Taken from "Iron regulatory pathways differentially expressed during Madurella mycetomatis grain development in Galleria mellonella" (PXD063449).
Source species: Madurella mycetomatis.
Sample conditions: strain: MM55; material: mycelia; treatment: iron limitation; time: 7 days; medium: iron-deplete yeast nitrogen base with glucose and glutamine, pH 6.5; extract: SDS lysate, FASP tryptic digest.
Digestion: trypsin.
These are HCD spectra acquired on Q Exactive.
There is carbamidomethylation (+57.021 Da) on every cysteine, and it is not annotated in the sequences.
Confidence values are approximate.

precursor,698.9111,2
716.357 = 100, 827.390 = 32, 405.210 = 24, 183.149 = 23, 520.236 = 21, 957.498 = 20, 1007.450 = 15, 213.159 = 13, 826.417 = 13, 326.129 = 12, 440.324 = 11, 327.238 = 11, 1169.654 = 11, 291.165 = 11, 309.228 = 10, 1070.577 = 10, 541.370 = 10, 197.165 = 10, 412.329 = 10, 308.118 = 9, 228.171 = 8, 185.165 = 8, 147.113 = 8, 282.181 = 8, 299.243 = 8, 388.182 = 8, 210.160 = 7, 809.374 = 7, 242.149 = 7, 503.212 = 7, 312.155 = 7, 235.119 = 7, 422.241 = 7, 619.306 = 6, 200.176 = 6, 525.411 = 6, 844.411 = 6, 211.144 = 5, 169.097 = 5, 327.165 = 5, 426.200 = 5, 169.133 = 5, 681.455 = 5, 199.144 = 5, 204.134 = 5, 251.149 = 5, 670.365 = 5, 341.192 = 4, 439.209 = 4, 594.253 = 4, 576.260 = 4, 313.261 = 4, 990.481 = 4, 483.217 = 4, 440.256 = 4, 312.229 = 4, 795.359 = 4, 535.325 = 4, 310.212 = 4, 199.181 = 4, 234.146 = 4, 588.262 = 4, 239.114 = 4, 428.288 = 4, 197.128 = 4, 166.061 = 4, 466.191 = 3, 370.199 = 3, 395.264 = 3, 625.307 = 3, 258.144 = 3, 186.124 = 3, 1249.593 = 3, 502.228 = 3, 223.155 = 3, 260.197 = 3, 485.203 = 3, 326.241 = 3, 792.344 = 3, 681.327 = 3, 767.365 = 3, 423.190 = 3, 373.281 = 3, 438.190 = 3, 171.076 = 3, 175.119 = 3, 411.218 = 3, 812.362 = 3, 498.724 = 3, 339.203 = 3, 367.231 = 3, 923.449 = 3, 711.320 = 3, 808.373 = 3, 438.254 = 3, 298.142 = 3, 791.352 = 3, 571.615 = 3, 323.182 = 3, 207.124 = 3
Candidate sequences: {"KVVIIQPVDNGSK": "confident"}
Modifications: none
Molecular formula: C62H109N17O19
Calculated mass: 1395.8086 Da
Error: -0.7 ppm
Intensity explained: 61%
Bonds covered: 11 of 12
Protein: 60S ribosomal protein L27 (MMYC01_205423, A0A175W1R3)
Residues: 21-33
Organism: Madurella mycetomatis
Order not fixed by the main ion series: K1-V2
Peak annotations: 716.357 y7, 827.390 y8-17, 405.210 y4, 520.236 y5, 957.498 y9, 213.159 internal VI, 826.417 y8-18, 440.324 b4, 327.238 b3, 1169.654 y11, 291.165 y3, 309.228 b3-18, 1070.577 y10, 412.329 a4, 228.171 b2, 185.165 internal VI-28, 147.113 y1, 299.243 a3, 388.182 y4-17, 210.160 b2-18, 242.149 internal IQ, 503.212 y5-17, 312.155 internal PVD, 619.306 y6, 200.176 a2, 844.411 y8, 211.144 b2-17, 426.200 internal PVDN, 169.133 internal PV-28, 681.455 b6, 199.144 internal VV, 483.217 internal PVDNG, 312.229 internal VVI, 310.212 b3-17, 234.146 y2, 197.128 internal PV, 502.228 y5-18, 326.241 internal VII, 339.203 internal IQP